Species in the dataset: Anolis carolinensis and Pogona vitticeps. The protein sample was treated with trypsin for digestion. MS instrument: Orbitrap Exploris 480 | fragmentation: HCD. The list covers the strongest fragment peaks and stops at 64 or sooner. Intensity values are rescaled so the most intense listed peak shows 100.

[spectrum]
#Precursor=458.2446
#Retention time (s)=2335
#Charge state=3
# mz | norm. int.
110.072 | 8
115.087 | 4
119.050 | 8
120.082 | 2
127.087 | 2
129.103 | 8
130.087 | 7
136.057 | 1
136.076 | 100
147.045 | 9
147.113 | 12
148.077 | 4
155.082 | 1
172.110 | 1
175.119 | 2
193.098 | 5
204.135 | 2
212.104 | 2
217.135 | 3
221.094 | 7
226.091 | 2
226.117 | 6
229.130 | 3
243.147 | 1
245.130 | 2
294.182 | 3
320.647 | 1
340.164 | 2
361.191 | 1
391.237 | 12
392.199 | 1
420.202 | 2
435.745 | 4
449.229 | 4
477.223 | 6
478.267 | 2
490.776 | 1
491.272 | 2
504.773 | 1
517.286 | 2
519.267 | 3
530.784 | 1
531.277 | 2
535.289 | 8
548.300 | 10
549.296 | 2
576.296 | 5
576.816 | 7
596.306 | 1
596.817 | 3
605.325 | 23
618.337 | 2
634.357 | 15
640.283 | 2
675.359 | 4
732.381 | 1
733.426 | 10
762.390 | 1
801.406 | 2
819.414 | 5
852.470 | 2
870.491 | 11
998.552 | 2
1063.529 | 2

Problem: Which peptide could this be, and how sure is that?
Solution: YGGPQHVVGSPFK (confidence 90%)

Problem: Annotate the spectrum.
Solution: 147.11 y1 | 294.18 y2 | 391.24 y3 | 478.27 y4 | 535.29 y5 | 634.36 y6 | 733.43 y7 | 870.49 y8 | 435.75 y8^2 | 998.55 y9 | 548.30 y10^2 | 576.82 y11^2 | 605.33 y12^2 | 221.09 b2 | 640.28 b6 | 320.65 b6^2 | 129.10 y1-H2O | 130.09 y1-NH3 | 517.29 y5-H2O | 852.47 y8-H2O | 490.78 y9-H2O^2 | 596.82 y12-NH3^2 | 193.10 a2 | 127.09 int GP-CO | 155.08 int GP | 212.10 int GGP | 217.14 int PF-CO | 245.13 int PF | 340.16 int GGPQ | 420.20 int GPQH | 618.34 int PQHVVG | 110.07 H immonium | 120.08 F immonium | 136.08 Y immonium

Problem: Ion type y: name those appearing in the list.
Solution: y1, y2, y3, y4, y5, y6, y7, y8, y9, y10, y11 and y12.

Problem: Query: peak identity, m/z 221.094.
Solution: Ion b2 is the peak at m/z 221.094: the first 2 residues (YG), charge 1+.

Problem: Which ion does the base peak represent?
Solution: m/z 136.076 is due to Y immonium, that is, the immonium ion of tyrosine.